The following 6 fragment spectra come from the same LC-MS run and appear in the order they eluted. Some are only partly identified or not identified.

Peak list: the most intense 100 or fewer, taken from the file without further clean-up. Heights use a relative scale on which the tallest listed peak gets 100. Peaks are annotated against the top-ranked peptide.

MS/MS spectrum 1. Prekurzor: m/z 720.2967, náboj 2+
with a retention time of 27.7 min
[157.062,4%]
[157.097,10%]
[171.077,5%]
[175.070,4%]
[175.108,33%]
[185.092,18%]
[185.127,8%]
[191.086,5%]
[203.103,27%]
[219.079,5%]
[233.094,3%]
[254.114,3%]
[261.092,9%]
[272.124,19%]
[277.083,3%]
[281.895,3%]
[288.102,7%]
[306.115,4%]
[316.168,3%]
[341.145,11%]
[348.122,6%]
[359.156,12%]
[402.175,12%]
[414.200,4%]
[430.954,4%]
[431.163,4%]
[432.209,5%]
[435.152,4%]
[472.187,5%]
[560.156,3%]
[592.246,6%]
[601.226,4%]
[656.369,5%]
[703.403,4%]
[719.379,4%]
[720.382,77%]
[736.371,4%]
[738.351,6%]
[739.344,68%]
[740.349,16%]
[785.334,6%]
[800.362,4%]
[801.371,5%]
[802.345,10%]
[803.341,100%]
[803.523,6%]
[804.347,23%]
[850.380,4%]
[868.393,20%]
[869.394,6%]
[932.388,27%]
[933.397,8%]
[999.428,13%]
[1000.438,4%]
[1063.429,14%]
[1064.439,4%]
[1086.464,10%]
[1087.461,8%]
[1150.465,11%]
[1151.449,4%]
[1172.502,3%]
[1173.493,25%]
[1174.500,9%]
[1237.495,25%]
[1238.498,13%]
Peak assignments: 803.341 -> y6, 739.344 -> y6-CH4SO, 175.108 -> a2, 932.388 -> y7, 203.103 -> b2, 1173.493 -> y10-CH4SO, 1237.495 -> y10, 804.347 -> y6 iso1, 868.393 -> y7-CH4SO, 272.124 -> b3-H2O, 185.092 -> b2-H2O, 740.349 -> y6-CH4SO iso1, 1063.429 -> y8, 1238.498 -> y10 iso1, 999.428 -> y8-CH4SO, 359.156 -> b4-H2O, 402.175 -> y6²⁺, 341.145 -> int. EPN, 1150.465 -> y9, 1086.464 -> y9-CH4SO, 1174.500 -> y10-CH4SO iso1, 261.092 -> int. ME, 185.127 -> y1, 1087.461 -> y9-CH4SO iso1, 933.397 -> y7 iso1, 592.246 -> y4, 869.394 -> y7-CH4SO iso1, 348.122 -> int. SME, 785.334 -> y6-H2O, 472.187 -> int. MEPN, 219.079 -> int. SM, 191.086 -> int. SM-CO, 435.152 -> int. SSME, 157.062 -> int. SS-H2O, 1064.439 -> y8 iso1, 1000.438 -> y8-CH4SO iso1, 175.070 -> int. SS, 233.094 -> int. ME-CO, 316.168 -> y2
Top hit: TTSSMEPNEM[+15.9949]MR[+10.0083]
Probability correct: 90%
Could also be: TTSSMEPNEMM[+15.9949]R[+10.0083] (10%)
Positional isomers that this scan does not fully resolve.
Error: +1.6 ppm
Matched intensity: 76%
Backbone bonds with an ion: 8 of 11

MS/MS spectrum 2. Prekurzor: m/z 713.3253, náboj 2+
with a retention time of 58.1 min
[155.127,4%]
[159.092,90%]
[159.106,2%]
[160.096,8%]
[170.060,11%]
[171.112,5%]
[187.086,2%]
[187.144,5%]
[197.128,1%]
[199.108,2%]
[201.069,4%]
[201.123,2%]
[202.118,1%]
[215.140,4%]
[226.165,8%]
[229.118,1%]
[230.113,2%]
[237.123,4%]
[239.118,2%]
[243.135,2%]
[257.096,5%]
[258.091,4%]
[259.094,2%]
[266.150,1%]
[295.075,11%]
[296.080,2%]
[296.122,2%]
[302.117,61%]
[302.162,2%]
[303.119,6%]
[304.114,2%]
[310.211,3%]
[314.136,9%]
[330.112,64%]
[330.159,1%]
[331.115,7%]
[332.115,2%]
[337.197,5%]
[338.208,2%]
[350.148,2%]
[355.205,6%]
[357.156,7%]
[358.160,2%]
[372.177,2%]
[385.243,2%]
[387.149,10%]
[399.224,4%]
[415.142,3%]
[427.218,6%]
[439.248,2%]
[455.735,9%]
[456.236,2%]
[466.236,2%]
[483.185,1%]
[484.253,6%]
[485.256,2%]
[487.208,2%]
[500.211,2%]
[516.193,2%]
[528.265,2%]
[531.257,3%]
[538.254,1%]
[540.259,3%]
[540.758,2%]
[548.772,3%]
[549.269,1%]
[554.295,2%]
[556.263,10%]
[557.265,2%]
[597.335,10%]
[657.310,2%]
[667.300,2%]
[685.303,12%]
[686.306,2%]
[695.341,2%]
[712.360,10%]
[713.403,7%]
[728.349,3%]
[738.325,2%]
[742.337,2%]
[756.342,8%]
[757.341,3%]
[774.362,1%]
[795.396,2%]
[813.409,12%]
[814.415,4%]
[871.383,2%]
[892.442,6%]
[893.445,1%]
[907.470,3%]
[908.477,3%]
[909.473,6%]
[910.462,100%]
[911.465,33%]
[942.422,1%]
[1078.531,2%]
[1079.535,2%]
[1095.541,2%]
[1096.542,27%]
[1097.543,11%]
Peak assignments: 910.462 -> y8, 159.092 -> imm. W, 330.112 -> b2, 302.117 -> a2, 911.465 -> y8 iso1, 1096.542 -> y9, 813.409 -> y7, 685.303 -> int. PTDLEE, 1097.543 -> y9 iso1, 556.263 -> int. PTDLE, 387.149 -> int. C[+125.0477]W-CO, 597.335 -> y5, 455.735 -> y8²⁺, 314.136 -> int. PTD, 160.096 -> imm. W iso1, 226.165 -> y2, 331.115 -> b2 iso1, 484.253 -> y4, 303.119 -> a2 iso1, 427.218 -> int. PTDL, 355.205 -> y3, 337.197 -> y3-H2O, 171.112 -> int. PT-CO, 215.140 -> int. LE-CO, 814.415 -> y7 iso1, 155.127 -> y1, 540.259 -> y9-NH3²⁺, 415.142 -> int. C[+125.0477]W, 548.772 -> y9²⁺, 456.236 -> y8²⁺ iso1, 516.193 -> b3, 466.236 -> y4-H2O, 358.160 -> int. DLE, 557.265 -> int. PTDLE iso1, 1078.531 -> y9-H2O, 695.341 -> y6-NH3, 686.306 -> int. PTDLEE iso1, 199.108 -> int. PT, 243.135 -> int. LE, 795.396 -> y7-H2O, 1079.535 -> y9-H2O iso1, 259.094 -> int. EE, 540.758 -> y9-NH3²⁺ iso1, 201.123 -> int. DL-CO, 296.122 -> int. PTD-H2O, 485.256 -> y4 iso1, 372.177 -> int. LEE, 487.208 -> int. DLEE, 229.118 -> int. DL, 549.269 -> y9²⁺ iso1
Top hit: TC[+125.0477]WPTDLEEAK[+8.0142]
Probability correct: 90%
Could also be: n/a

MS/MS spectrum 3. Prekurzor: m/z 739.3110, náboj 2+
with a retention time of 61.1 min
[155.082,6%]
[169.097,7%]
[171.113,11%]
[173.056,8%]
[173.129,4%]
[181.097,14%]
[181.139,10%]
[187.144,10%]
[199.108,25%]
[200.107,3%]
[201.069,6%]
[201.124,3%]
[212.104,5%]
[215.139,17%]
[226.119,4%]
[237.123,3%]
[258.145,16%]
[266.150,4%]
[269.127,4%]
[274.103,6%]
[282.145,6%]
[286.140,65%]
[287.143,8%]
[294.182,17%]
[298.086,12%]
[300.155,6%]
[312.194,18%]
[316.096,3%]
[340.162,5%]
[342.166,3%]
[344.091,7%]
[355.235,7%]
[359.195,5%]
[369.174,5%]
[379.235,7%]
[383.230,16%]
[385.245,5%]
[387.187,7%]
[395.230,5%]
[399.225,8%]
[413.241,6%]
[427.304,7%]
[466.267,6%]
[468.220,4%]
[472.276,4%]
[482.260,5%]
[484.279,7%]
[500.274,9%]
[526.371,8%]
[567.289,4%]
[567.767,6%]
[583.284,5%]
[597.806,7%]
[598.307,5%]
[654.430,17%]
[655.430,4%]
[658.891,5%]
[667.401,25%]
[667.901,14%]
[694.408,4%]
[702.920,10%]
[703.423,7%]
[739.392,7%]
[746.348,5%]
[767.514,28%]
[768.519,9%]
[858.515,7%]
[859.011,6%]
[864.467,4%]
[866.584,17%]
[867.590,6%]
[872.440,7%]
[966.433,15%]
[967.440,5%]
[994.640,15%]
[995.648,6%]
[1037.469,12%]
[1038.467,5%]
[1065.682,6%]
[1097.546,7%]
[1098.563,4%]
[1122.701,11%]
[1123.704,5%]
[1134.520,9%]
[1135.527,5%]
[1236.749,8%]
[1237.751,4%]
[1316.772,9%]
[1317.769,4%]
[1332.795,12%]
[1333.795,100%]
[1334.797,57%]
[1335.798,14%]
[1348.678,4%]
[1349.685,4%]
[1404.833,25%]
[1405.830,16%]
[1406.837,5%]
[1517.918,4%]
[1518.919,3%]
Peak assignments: 966.433 -> y7, 1037.469 -> y8, 1134.520 -> y9, 344.091 -> b2, 567.767 -> y9²⁺, 201.069 -> a1, 967.440 -> y7 iso1, 746.348 -> y5, 1038.467 -> y8 iso1, 1135.527 -> y9 iso1, 583.284 -> y4, 316.096 -> a2
Top hit: C[+125.0477]DPAGYYC[+125.0477]GFK[+4.0251]
Probability correct: 75%
Could also be: n/a

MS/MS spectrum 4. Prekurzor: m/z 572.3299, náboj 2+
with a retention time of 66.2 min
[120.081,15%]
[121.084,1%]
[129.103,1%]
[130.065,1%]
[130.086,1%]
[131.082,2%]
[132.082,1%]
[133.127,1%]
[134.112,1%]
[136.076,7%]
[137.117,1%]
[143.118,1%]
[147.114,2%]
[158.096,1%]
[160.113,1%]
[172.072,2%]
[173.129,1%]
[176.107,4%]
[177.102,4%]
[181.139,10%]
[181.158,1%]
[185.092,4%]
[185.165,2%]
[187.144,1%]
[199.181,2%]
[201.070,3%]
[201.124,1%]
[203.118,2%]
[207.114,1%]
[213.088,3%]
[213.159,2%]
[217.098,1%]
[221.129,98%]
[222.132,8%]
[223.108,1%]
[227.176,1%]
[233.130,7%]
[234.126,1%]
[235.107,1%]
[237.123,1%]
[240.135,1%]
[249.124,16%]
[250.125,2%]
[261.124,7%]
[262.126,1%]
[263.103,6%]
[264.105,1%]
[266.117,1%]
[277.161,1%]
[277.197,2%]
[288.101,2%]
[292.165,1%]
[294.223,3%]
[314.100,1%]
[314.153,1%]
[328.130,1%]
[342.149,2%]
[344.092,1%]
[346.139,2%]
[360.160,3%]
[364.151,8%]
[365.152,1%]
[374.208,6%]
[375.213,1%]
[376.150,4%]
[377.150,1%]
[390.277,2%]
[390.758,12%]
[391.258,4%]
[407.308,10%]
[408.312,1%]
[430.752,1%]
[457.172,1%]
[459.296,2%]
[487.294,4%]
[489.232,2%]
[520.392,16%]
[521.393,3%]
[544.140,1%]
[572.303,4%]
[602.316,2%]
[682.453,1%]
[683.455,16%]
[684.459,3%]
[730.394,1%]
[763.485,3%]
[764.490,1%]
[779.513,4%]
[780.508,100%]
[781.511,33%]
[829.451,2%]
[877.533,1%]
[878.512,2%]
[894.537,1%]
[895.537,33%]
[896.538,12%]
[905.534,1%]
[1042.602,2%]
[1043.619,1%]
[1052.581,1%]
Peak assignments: 780.508 -> y6, 221.129 -> a2, 781.511 -> y6 iso1, 895.537 -> y7, 683.455 -> y5, 249.124 -> b2, 520.392 -> y4, 120.081 -> imm. F, 390.758 -> y6²⁺, 896.538 -> y7 iso1, 407.308 -> y3, 181.139 -> y1, 364.151 -> b3, 222.132 -> a2 iso1, 261.124 -> int. PY, 136.076 -> imm. Y, 233.130 -> int. PY-CO, 263.103 -> int. FD, 374.208 -> int. PYI, 376.150 -> int. DPY, 391.258 -> y6²⁺ iso1, 487.294 -> int. PYII, 185.092 -> int. DP-CO, 684.459 -> y5 iso1, 294.223 -> y2, 521.393 -> y4 iso1, 213.088 -> int. DP, 763.485 -> y6-NH3, 277.197 -> y2-NH3, 346.139 -> b3-H2O, 250.125 -> b2 iso1, 489.232 -> int. DPYI, 199.181 -> int. II-CO, 878.512 -> y7-NH3, 1042.602 -> y8, 390.277 -> y3-NH3, 235.107 -> int. FD-CO, 227.176 -> int. II, 877.533 -> y7-H2O, 262.126 -> int. PY iso1, 365.152 -> b3 iso1, 121.084 -> imm. F iso1, 264.105 -> int. FD iso1, 408.312 -> y3 iso1, 764.490 -> y6-NH3 iso1, 375.213 -> int. PYI iso1, 377.150 -> int. DPY iso1
Top hit: TFDPYIIIR[+6.0201]
Probability correct: 99%
Could also be: n/a
Error: +1.9 ppm
Matched intensity: 86%
Backbone bonds with an ion: 8 of 8

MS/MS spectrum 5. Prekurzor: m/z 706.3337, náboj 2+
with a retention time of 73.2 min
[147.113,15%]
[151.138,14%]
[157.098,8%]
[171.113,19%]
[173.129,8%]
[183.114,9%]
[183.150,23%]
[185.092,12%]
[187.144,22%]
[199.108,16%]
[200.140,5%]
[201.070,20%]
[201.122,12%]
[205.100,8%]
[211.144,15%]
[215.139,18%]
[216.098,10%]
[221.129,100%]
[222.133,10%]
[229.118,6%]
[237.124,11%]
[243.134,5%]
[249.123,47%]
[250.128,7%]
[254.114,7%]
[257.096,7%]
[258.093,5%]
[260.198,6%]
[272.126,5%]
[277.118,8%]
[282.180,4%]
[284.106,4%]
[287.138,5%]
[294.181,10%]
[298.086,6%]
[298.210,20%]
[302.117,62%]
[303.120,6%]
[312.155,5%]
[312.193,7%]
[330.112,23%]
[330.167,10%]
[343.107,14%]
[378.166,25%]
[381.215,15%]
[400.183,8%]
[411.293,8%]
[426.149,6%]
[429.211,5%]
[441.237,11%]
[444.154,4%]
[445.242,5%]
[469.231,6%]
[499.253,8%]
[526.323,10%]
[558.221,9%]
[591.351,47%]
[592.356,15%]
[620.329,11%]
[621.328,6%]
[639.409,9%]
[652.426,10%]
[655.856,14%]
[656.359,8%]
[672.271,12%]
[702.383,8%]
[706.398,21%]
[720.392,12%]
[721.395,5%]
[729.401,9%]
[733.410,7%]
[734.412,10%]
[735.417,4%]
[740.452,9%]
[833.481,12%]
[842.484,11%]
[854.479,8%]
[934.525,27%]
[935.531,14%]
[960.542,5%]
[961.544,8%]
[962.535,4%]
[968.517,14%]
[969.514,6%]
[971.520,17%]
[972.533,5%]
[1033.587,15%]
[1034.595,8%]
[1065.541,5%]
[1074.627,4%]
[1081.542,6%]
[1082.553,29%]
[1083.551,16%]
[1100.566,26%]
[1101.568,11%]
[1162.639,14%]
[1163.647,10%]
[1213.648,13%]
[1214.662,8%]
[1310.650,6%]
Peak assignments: 302.117 -> a2, 1082.553 -> y8, 330.112 -> b2, 298.210 -> y2, 1083.551 -> y8 iso1, 151.138 -> y1, 968.517 -> y7, 526.323 -> y4, 740.452 -> y6, 639.409 -> y5, 411.293 -> y3, 303.120 -> a2 iso1, 426.149 -> b3-H2O, 969.514 -> y7 iso1, 1065.541 -> y8-NH3, 444.154 -> b3
Top hit: TC[+125.0477]NC[+125.0477]TLDIFK[+4.0251]
Probability correct: 90%
Could also be: n/a

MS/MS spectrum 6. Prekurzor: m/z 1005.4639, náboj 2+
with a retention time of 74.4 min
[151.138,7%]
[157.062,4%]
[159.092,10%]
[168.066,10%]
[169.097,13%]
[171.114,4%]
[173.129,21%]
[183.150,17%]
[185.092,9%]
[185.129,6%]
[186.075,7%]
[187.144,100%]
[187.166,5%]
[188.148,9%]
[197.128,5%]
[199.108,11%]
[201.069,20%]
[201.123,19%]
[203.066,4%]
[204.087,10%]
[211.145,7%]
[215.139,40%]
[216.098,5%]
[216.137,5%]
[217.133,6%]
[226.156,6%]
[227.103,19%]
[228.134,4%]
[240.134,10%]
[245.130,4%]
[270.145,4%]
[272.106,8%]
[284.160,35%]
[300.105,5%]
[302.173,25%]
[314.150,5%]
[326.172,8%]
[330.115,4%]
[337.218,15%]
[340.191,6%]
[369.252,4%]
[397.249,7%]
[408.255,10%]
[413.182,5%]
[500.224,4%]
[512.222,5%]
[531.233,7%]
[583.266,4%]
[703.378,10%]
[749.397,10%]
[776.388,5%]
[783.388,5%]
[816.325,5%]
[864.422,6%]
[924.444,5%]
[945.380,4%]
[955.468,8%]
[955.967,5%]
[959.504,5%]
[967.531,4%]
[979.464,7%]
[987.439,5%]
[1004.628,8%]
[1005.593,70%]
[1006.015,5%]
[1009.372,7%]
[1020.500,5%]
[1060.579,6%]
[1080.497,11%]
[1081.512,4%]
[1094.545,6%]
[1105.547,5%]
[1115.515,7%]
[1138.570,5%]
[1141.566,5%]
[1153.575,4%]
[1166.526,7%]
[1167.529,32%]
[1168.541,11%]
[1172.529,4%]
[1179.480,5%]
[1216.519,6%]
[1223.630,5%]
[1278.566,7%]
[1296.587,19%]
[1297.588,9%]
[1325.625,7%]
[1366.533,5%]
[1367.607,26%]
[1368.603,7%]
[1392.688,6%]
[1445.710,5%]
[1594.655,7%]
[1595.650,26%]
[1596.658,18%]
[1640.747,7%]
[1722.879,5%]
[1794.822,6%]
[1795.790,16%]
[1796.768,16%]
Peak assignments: 187.144 -> a2, 215.139 -> b2, 284.160 -> b3-H2O, 1167.529 -> y9, 1367.607 -> y11, 1595.650 -> y12, 302.173 -> b3, 173.129 -> int. IS-CO, 201.123 -> int. IS, 1296.587 -> y10, 1596.658 -> y12 iso1, 1795.790 -> y14, 337.218 -> y2, 1168.541 -> y9 iso1, 1080.497 -> y8, 408.255 -> y3, 159.092 -> imm. W, 749.397 -> y5, 1297.588 -> y10 iso1, 188.148 -> a2 iso1, 272.106 -> int. C[+125.0477]A-CO, 397.249 -> b4-H2O, 1278.566 -> y10-H2O, 979.464 -> y7, 151.138 -> y1, 1368.603 -> y11 iso1, 185.129 -> int. LA, 864.422 -> y6, 300.105 -> int. C[+125.0477]A, 197.128 -> b2-H2O
Top hit: TISLC[+125.0477]AESTDDC[+125.0477]LAWK[+4.0251]
Probability correct: 90%
Could also be: n/a

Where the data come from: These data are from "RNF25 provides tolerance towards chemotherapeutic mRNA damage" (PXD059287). The sample was sourced from Homo sapiens. The study asks how cells tolerate RNA damage caused by the chemotherapeutic nucleoside analogue azacytidine, and identifies RNF25 as a resistance factor and GCN1/GCN2 as mediators of the integrated stress response. Triple-SILAC-labelled HAP1 cells of different genotypes (control AAVS, RNF25, GCN1 or GCN2 knockout) were treated with cytidine or azacytidine for 4 hours. Labels were pooled, and ubiquitylome (diGly) and phosphoproteome enrichments were analysed. Enzyme: trypsin. The peptide ions were fragmented by HCD; the mass spectrometer was Q Exactive Plus.